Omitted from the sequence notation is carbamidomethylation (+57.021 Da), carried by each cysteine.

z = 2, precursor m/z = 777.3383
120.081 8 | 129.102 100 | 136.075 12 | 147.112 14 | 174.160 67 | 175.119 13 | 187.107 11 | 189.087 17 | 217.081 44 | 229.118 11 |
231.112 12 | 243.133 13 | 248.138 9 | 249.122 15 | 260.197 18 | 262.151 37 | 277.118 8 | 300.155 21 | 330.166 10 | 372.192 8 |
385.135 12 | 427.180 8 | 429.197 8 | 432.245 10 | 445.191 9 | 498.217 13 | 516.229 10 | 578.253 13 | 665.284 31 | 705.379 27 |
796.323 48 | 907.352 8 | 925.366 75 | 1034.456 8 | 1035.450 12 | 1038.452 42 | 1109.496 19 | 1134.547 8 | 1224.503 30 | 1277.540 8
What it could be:
  SEIDALEMSSNDSR (high, 99%)
Formula: C60H100N18O28S
Monoisotopic mass: 1552.6675 Da
Precursor error: -3.5 ppm
Cleavages seen: 10 of 13
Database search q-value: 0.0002
From protein: ATP-dependent translocase ABCB1 (ABCB1, P08183)
Position in protein: 646-659
Taxon: Homo sapiens
Order not fixed by the main ion series: S1-E2, S10-D12
Annotation: [(925.366, "y8"), (796.323, "y7"), (217.081, "b2"), (1038.452, "y9"), (262.151, "y2"), (665.284, "y6"), (1224.503, "y11"), (300.155, "int(IDA)"), (1109.496, "y10"), (189.087, "a2"), (175.119, "y1"), (243.133, "int(EI)"), (498.217, "b5-H2O"), (578.253, "y5"), (229.118, "int(ID)"), (516.229, "b5"), (330.166, "b3"), (445.191, "b4"), (907.352, "y8-H2O"), (429.197, "int(EIDA)"), (427.180, "b4-H2O")]

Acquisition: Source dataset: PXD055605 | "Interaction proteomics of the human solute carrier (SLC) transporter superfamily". The sample material stems from Homo sapiens. Recorded for this sample: strain: HEK 293 Jump In T-REx; material: cells; genotype: overexpression of strep-HA-tagged SLC15A3; treatment: doxycycline induction; dose: 1 µg/mL doxycycline; time: 24 h induction; medium: high-glucose DMEM with 10% FBS; extract: StrepTactin affinity purification. Proteins were proteolysed with trypsin. Note that the data were acquired on Q Exactive with HCD fragmentation.